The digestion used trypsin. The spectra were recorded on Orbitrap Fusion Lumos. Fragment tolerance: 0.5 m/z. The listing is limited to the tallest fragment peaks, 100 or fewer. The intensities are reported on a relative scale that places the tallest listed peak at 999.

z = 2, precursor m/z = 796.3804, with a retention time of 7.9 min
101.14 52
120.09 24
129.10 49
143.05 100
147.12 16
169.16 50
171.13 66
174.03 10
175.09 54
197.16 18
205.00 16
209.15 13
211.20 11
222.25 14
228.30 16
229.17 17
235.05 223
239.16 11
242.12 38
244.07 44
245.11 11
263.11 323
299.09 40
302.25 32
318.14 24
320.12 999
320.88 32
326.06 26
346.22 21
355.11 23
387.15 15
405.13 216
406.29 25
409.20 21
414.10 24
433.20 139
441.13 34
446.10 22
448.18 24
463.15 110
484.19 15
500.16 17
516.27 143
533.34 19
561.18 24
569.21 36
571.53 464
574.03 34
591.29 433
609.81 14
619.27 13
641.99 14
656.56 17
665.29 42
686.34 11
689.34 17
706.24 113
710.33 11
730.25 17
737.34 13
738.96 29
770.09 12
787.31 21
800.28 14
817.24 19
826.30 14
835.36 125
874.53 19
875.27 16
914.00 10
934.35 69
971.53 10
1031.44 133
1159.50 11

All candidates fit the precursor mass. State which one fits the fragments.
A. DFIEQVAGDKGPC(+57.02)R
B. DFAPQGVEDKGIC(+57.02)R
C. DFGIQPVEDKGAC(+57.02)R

Answer: C
b and y ions matched to peaks: 4 for A, 5 for B and 16 for C.

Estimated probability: 0.99
Fragment matches: 320.12: b3; 571.53: y10-H2O^2; 591.29: y5; 263.11: b2; 235.05: a2; 405.13: a4; 516.27: y9^2; 433.20: b4; 1031.44: y9; 835.36: y7; 706.24: y6; 463.15: y4; 934.35: y8; 175.09: y1; 665.29: y12^2; 738.96: y13^2; 318.14: y2-NH3; 120.09: Imm-F; 561.18: b5; 446.10: y4-NH3; 787.31: precursor-H2O^2; 409.20: y7-H2O^2